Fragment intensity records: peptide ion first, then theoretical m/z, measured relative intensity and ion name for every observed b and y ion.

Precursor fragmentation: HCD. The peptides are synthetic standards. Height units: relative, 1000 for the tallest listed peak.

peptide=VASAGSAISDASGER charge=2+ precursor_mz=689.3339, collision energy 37
171.113 | 427 "b2"; 175.119 | 319 "y1"; 258.145 | 272 "b3"; 519.252 | 806 "y5"; 634.279 | 220 "y6"
721.311 | 1000 "y7"; 834.395 | 588 "y8"; 905.432 | 472 "y9"; 992.464 | 502 "y10"; 1049.486 | 866 "y11"
1120.523 | 197 "y12"; 1207.555 | 295 "y13"; 1278.592 | 96 "y14"

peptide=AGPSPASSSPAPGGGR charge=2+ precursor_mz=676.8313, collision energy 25
129.066 | 4 "b2"; 175.119 | 13 "y1"; 226.119 | 60 "b3"; 232.140 | 9 "y2"; 289.162 | 8 "y3"
313.151 | 285 "b4"; 346.183 | 23 "y4"; 410.203 | 54 "b5"; 443.236 | 343 "y5"; 481.241 | 119 "b6"
514.273 | 27 "y6"; 520.760 | 841 "y12(2+)"; 564.276 | 20 "y13(2+)"; 568.273 | 98 "b7"; 611.326 | 420 "y7"
612.802 | 892 "y14(2+)"; 641.313 | 223 "y15(2+)"; 655.305 | 81 "b8"; 698.358 | 240 "y8"; 742.337 | 126 "b9"
785.390 | 244 "y9"; 839.389 | 6 "b10"; 872.422 | 269 "y10"; 910.427 | 176 "b11"; 943.459 | 114 "y11"
1007.479 | 9 "b12"; 1040.512 | 1000 "y12"; 1127.544 | 101 "y13"; 1224.597 | 6 "y14"

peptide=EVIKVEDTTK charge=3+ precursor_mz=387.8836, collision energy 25
147.113 | 87 "y1"; 175.108 | 11 "y3(2+)"; 229.118 | 39 "b2"; 232.621 | 10 "y4(2+)"; 235.652 | 3 "b4(2+)"
248.160 | 97 "y2"; 297.142 | 3 "y5(2+)"; 346.677 | 43 "y6(2+)"; 349.208 | 170 "y3"; 410.724 | 1000 "y7(2+)"
464.235 | 322 "y4"; 467.266 | 593 "y8(2+)"; 470.297 | 12 "b4"; 516.800 | 27 "y9(2+)"; 593.278 | 258 "y5"
692.346 | 482 "y6"; 820.441 | 59 "y7"

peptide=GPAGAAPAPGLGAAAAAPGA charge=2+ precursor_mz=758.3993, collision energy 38
147.076 | 28 "y2"; 155.081 | 253 "b2"; 226.119 | 97 "b3"; 244.129 | 1000 "y3"; 283.140 | 32 "b4"
315.166 | 70 "y4"; 354.177 | 64 "b5"; 425.214 | 116 "b6"; 522.267 | 34 "b7"; 593.304 | 92 "b8"
747.378 | 50 "b10"; 860.462 | 27 "b11"; 917.484 | 97 "b12"; 988.521 | 74 "b13"; 1059.558 | 24 "b14"
1130.595 | 18 "b15"; 1201.632 | 11 "b16"

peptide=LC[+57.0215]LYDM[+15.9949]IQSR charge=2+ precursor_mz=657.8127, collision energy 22
175.119 | 44 "y1"; 262.151 | 154 "y2"; 274.122 | 1000 "b2"; 387.206 | 386 "b3"; 390.210 | 151 "y3"
464.713 | 12 "y7(2+)"; 503.294 | 79 "y4"; 521.255 | 128 "y8(2+)"; 550.269 | 79 "b4"; 601.271 | 383 "y9(2+)"
650.329 | 134 "y5"; 665.296 | 52 "b5"; 765.356 | 339 "y6"; 812.332 | 28 "b6"; 925.416 | 39 "b7"
928.419 | 515 "y7"; 1041.503 | 641 "y8"; 1053.474 | 35 "b8"; 1140.506 | 6 "b9"; 1201.534 | 23 "y9"

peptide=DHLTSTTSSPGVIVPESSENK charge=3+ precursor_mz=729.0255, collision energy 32
127.050 | 32 "b2(2+)"; 147.113 | 78 "y1"; 253.093 | 110 "b2"; 261.156 | 79 "y2"; 366.177 | 134 "b3"
390.198 | 22 "y3"; 395.682 | 218 "y7(2+)"; 445.217 | 37 "y8(2+)"; 467.225 | 74 "b4"; 477.230 | 55 "y4"
542.749 | 68 "b11(2+)"; 554.257 | 34 "b5"; 564.262 | 146 "y5"; 592.283 | 61 "b12(2+)"; 628.330 | 43 "y12(2+)"
655.305 | 36 "b6"; 693.305 | 70 "y6"; 756.352 | 48 "b7"; 790.358 | 1000 "y7"; 843.384 | 59 "b8"
889.426 | 240 "y8"; 930.416 | 141 "b9"; 1002.510 | 174 "y9"; 1084.491 | 179 "b11"; 1101.579 | 22 "y10"
1158.600 | 45 "y11"; 1183.559 | 157 "b12"; 1255.653 | 41 "y12"; 1296.643 | 32 "b13"